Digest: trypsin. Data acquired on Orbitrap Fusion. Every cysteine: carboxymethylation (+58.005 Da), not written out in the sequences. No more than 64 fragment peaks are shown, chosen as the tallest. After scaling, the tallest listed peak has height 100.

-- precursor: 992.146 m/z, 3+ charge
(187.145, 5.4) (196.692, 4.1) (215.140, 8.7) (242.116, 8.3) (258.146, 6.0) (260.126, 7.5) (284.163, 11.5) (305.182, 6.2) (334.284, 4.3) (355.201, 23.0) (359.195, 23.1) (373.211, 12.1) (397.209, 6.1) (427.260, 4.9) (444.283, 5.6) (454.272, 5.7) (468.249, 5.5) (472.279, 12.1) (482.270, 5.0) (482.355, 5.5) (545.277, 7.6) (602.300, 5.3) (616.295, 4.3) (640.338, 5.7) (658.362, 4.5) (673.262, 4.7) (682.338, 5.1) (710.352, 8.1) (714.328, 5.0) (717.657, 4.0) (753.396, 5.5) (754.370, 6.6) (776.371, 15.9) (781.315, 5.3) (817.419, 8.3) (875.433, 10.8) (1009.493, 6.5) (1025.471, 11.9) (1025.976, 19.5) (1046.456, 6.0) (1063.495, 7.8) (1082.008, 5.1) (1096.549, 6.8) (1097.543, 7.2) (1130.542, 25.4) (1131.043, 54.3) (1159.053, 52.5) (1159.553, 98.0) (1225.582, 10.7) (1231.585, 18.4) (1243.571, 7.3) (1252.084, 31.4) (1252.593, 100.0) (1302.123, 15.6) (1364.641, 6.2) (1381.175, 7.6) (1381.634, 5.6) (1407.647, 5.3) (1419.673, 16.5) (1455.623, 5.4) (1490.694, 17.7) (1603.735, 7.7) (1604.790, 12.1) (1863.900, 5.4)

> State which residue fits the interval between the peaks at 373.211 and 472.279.
Taking the difference yields 99.068, in agreement with valine (V), residue mass 99.068.

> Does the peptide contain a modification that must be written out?
No, nothing to report.

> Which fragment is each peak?
- 1159.553: y22²⁺+i
- 1131.043: y21²⁺+i
- 1159.053: y22²⁺
- 1252.084: y23²⁺
- 1130.542: y21²⁺
- 359.195: internal TSAV
- 355.201: b4-H2O
- 1025.976: y19²⁺+i
- 1490.694: y14
- 1419.673: y13
- 373.211: b4
- 472.279: b5
- 1025.471: y19²⁺
- 284.163: b3-H2O
- 875.433: b17²⁺
- 1225.582: y11
- 215.140: b2
- 242.116: internal TSA-H2O
- 710.352: y6
- 260.126: internal TSA
- 1243.571: y23-NH3²⁺
- 1097.543: y10+i
- 1096.549: y10
- 1009.493: y9
- 305.182: y3
- 397.209: internal PLGE
- 258.146: internal SAV
- 640.338: b6-H2O
- 454.272: b5-H2O
- 444.283: a5
- 468.249: y4
- 187.145: a2
- 1082.008: y20²⁺
- 658.362: b6

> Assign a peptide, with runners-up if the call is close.
ITSAVWGPLGECVIAGHESGELNQYSAK, high, 99%

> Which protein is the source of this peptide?
Eukaryotic translation initiation factor 3 subunit I (Eif3i, Q9QZD9), residues 149 to 176.

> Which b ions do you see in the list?
b2, b4, b5, b6 and b17.

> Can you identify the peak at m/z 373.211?
The ion at m/z 373.211 is b4, corresponding to the first 4 residues (ITSA), charge 1+.